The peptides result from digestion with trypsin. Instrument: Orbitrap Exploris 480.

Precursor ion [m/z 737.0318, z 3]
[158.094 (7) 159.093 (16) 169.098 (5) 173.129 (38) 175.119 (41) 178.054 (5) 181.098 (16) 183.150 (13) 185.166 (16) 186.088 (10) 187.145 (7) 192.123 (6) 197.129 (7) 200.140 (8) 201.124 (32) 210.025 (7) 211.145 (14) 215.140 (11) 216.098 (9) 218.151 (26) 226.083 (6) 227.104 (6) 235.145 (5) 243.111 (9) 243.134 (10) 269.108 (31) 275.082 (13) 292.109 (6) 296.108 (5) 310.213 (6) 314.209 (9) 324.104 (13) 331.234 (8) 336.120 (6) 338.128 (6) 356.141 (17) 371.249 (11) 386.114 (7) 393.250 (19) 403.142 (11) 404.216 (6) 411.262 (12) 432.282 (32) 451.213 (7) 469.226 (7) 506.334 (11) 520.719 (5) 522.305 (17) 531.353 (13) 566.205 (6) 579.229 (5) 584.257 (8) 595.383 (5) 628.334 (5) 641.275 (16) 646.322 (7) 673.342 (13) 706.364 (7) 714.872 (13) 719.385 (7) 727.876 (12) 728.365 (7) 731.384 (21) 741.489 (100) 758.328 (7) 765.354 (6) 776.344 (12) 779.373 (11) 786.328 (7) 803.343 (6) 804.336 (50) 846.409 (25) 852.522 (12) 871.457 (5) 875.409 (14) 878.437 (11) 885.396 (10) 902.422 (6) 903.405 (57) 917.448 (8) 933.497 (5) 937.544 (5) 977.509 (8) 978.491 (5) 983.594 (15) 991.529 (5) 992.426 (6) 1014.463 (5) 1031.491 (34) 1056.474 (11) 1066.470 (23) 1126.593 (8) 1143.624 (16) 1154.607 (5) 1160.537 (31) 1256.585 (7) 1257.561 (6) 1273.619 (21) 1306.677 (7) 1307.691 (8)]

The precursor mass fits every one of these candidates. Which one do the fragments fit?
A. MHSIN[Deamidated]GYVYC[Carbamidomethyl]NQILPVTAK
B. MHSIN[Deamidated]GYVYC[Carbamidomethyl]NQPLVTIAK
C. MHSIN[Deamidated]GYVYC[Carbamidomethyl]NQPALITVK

B, i.e. MHSIN[Deamidated]GYVYC[Carbamidomethyl]NQPLVTIAK. The matched b and y ions number 14 for A, 17 for B and 13 for C.

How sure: 98%
Peak labels:
200.140,y(2)-H2O
201.124,y(2)-NH3
218.151,y(2)
269.108,b(2)
310.213,int(PLV)
314.209,y(3)-NH3
331.234,y(3)
336.120,int(N[Deamidated]GY)
338.128,b(3)-H2O
356.141,b(3)
371.249,y(7)++
403.142,int(C[Carbamidomethyl]NQ)
411.262,int(PLVT)
432.282,y(4)
451.213,b(4)-H2O
469.226,b(4)
531.353,y(5)
566.205,int(YC[Carbamidomethyl]NQ)
584.257,b(5)
595.383,int(PLVTIA)
641.275,b(6)
741.489,y(7)
776.344,a(7)
786.328,b(7)-H2O
804.336,b(7)
852.522,y(8)-NH3
875.409,a(8)
885.396,b(8)-H2O
903.405,b(8)
983.594,y(9)
1066.470,b(9)
1126.593,y(10)-NH3
1143.624,y(10)
1306.677,y(11)
1307.691,y(11) iso1